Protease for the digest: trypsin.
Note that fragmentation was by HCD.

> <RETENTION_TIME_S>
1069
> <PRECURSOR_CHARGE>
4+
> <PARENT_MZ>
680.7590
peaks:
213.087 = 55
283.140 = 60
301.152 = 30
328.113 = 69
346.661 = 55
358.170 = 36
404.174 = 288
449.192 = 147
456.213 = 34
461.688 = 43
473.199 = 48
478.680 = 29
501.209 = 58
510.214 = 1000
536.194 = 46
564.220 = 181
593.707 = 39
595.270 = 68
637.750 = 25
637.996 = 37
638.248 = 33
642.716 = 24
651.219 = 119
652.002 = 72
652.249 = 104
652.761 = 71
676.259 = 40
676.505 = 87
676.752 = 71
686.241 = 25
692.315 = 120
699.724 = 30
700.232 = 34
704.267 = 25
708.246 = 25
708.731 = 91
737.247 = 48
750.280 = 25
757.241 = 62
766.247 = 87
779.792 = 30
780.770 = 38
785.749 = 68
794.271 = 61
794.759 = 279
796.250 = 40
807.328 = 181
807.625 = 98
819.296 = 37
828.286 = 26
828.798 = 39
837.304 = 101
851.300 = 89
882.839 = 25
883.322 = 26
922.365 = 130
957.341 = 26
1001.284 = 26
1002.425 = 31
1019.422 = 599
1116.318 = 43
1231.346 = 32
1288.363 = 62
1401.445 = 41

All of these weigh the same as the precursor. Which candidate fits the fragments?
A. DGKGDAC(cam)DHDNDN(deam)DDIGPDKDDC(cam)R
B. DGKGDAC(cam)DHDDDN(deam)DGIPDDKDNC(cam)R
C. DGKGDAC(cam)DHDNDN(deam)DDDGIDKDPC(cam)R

Answer: B
Matches among the b and y ions: 9 for A, 25 for B and 9 for C.

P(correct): 0.99
Peak assignments: 449.192 -> y3, 564.220 -> y4, 692.315 -> y5, 346.661 -> y5++, 404.174 -> y6++, 922.365 -> y7, 461.688 -> y7++, 1019.422 -> y8, 510.214 -> y8++, 595.270 -> y10++, 882.839 -> y15++, 652.002 -> y23++++, 301.152 -> b3, 358.170 -> b4, 473.199 -> b5, 704.267 -> b7, 819.296 -> b8, 478.680 -> b9++, 536.194 -> b10++, 593.707 -> b11++, 651.219 -> b12++, 708.731 -> b13++, 766.247 -> b14++, 794.759 -> b15++, 851.300 -> b16++, 957.341 -> b18++, 501.209 -> y8-H2O++, 283.140 -> b3-H2O, 699.724 -> b13-H2O++, 757.241 -> b14-H2O++, 785.749 -> b15-H2O++, 676.259 -> parent-H2O++++, 676.505 -> parent-NH3++++, 213.087 -> int PD, 328.113 -> int PDD, 456.213 -> int PDDK, 652.249 -> y23++++ isotope, 676.752 -> parent-NH3++++ isotope